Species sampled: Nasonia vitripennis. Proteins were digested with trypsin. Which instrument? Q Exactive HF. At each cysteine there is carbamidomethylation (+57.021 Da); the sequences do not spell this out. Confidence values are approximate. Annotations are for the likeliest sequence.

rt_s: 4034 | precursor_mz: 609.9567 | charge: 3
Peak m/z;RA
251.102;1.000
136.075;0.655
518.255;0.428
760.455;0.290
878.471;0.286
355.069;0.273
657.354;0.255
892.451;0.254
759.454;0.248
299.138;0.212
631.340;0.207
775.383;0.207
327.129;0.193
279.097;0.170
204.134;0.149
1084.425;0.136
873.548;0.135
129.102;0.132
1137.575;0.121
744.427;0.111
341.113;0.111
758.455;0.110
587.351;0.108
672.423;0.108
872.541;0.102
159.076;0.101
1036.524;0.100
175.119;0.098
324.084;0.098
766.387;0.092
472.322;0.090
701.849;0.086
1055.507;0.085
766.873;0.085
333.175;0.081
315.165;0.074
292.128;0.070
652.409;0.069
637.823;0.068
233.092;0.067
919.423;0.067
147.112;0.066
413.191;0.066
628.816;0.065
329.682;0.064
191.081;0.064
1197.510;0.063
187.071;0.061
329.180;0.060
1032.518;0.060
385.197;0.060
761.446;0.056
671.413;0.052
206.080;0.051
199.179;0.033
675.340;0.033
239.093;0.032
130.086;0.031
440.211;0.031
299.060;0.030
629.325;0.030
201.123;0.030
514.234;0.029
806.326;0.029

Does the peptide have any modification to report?
No modifications to list.

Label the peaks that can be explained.
147.11 -> y1 +K | 204.13 -> y2 +G | 333.18 -> y3 +E | 518.26 -> y5 +GQ | 631.34 -> y6 +L | 744.43 -> y7 +L | 1036.52 -> y9 +YE | 1137.58 -> y10 +T | 637.82 -> y11^2 +H | 701.85 -> y13^2 +GA | 775.38 -> y14^2 +F | 279.10 -> b2 +DY | 1084.43 -> b9 | 1197.51 -> b10 +L | 129.10 -> y1-18 | 130.09 -> y1-17 | 315.17 -> y3-18 | 628.82 -> y11-18^2 | 766.39 -> y14-18^2 | 766.87 -> y14-17^2 | 251.10 -> a2 | 159.08 -> EG-28 internal | 187.07 -> EG internal | 413.19 -> FGAH internal | 136.08 -> Y immonium

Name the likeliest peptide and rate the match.
DYFGAHTYELLGQEGK
ID confidence: 99%

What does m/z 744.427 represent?
That's y7 at m/z 744.427, in other words the last 7 residues (LLGQEGK), charge 1+.

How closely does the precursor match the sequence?
The mass error is +0.4 ppm, as the calculated m/z is 609.9565.

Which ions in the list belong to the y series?
y1, y2, y3, y5, y6, y7, y9, y10, y11, y13 and y14.

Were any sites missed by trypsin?
The peptide contains none.